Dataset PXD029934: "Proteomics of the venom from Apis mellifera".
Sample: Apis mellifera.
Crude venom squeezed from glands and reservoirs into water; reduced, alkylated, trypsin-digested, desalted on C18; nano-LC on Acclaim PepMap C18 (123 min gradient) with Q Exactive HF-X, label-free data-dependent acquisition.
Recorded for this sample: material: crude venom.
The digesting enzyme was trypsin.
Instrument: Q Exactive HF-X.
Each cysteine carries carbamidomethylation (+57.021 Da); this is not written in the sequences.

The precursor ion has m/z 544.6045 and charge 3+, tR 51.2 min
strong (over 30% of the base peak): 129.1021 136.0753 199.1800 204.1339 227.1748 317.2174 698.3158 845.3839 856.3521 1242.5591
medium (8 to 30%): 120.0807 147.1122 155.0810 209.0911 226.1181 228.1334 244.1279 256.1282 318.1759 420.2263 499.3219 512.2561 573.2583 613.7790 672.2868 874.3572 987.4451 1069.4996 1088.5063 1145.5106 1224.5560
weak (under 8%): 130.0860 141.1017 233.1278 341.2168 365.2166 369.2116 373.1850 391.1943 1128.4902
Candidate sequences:
  IIYPGTLW(+15.99)CGHGNK - 0.90
Elemental formula: C74H110N20O20S; Theoretical neutral mass: 1630.7926 Da; Precursor error: -0.6 ppm; Matched intensity: 56%; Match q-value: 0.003; Residues whose order the peaks leave open: G5-T6, G10-H11, G12-N13
Fragment assignments:
1242.5591 y11
199.1800 a2
129.1021 y1-H2O
136.0753 Y immonium
227.1748 b2
1224.5560 y11-H2O
1145.5106 y10
874.3572 y7
672.2868 y6
256.1282 int. PGT
318.1759 y3
147.1122 y1
155.0810 int. PG
244.1279 y2-NH3
512.2561 y5
987.4451 y8
573.2583 y10^2
130.0860 y1-NH3
1128.4902 y10-NH3
369.2116 int. PGTL